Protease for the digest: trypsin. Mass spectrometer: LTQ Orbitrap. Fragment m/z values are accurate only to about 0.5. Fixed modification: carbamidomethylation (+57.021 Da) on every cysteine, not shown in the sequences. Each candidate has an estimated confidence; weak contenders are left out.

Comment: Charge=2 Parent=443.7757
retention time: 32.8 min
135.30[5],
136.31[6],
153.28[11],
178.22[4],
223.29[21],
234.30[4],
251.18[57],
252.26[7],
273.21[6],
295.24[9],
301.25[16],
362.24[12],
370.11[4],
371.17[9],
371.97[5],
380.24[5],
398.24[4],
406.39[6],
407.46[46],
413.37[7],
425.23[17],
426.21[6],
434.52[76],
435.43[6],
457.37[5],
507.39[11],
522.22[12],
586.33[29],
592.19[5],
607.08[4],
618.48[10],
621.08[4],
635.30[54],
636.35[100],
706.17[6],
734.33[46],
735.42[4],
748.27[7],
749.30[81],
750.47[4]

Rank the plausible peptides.
HLEAALVK[+6.0201]
Posterior probability: 99%

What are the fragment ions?
153.28 [y(1)]; 507.39 [y(5)]; 636.35 [y(6)]; 749.30 [y(7)]; 251.18 [b(2)]; 380.24 [b(3)]; 522.22 [b(5)]; 635.30 [b(6)]; 734.33 [b(7)]; 362.24 [b(3)-H2O]; 223.29 [a(2)]; 434.52 [prec-H2O++]; 735.42 [b(7) isotope]; 750.47 [y(7) isotope]

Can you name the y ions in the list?
y1, y5, y6 and y7.

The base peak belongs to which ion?
It is y(6) at m/z 636.35: the last 6 residues (EAALVK), charge 1+.

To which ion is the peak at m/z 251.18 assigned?
m/z 251.18 is identified as b(2), representing the first 2 residues (HL), charge 1+.

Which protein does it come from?
Serine/arginine repetitive matrix protein 2 (Srrm2, Q8BTI8), residues 44 to 51.